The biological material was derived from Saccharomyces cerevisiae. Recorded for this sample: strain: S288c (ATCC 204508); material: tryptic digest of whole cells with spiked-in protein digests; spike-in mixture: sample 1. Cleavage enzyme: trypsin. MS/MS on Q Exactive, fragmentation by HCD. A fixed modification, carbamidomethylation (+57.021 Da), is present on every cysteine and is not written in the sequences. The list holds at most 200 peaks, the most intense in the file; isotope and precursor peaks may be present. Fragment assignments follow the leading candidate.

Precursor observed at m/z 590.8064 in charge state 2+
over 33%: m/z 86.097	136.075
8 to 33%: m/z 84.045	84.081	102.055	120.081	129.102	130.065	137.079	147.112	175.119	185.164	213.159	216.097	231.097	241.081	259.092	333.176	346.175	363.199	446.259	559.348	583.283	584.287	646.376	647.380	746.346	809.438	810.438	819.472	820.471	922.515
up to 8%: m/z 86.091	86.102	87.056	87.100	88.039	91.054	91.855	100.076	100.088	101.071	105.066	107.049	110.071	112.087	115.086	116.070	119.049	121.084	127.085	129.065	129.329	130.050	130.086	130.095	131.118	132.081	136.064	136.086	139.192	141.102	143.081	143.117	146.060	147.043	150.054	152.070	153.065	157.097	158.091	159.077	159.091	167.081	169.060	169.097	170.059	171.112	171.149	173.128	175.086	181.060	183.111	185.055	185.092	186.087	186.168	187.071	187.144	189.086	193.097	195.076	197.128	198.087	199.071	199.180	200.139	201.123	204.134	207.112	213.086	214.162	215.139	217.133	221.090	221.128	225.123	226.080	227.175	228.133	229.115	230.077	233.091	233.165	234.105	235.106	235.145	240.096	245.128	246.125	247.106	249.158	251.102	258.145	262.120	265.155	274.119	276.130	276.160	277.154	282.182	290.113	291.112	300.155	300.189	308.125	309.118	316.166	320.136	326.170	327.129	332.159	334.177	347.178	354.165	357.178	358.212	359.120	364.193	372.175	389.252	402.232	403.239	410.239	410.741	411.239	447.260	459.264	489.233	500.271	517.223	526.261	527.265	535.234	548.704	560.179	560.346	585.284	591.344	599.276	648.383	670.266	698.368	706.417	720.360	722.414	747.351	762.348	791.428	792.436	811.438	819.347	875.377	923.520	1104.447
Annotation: 147.112: y1 +K; 333.176: y3 +GE; 446.259: y4 +I; 559.348: y5 +I; 646.376: y6 +S; 809.438: y7 +Y; 922.515: y8 +L; 259.092: b2 +EE; 372.175: b3 +L; 535.234: b4 +Y; 129.102: y1-H2O; 130.086: y1-NH3; 258.145: y2-H2O; 791.428: y7-H2O; 241.081: b2-H2O; 354.165: b3-H2O; 517.223: b4-H2O; 102.055: a1; 231.097: a2; 143.117: IG-CO internal; 159.077: GE-CO internal; 169.060: GE-H2O internal; 171.112: IG internal; 173.128: SI-CO internal; 183.111: SI-H2O internal; 187.071: GE internal; 199.180: II-CO internal; 201.123: SI internal; 227.175: II internal; 233.091: YS-H2O internal; 249.158: LY-CO internal; 251.102: YS internal; 277.154: LY internal; 300.155: IGE internal; 84.045: imm. E-H2O; 84.081: imm. K-NH3; 86.097: imm. L/I; 136.075: imm. Y; 87.100: imm. L/I iso1; 137.079: imm. Y iso1; 334.177: y3 iso1; 447.260: y4 iso1; 647.380: y6 iso1; 648.383: y6 iso2; 792.436: y7-H2O iso1; 810.438: y7 iso1; 811.438: y7 iso2; 923.520: y8 iso1
Top hit: EELYSIIGEK
Estimated probability: 0.99
Also possible: -
Modified residues: none | Elemental formula: C53H85N11O19 | Share of listed intensity explained: 53% | Bonds covered: 7 of 9 | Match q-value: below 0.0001 | Measured neutral mass: 1179.598 Da | Order not fixed by the main ion series: G8-E9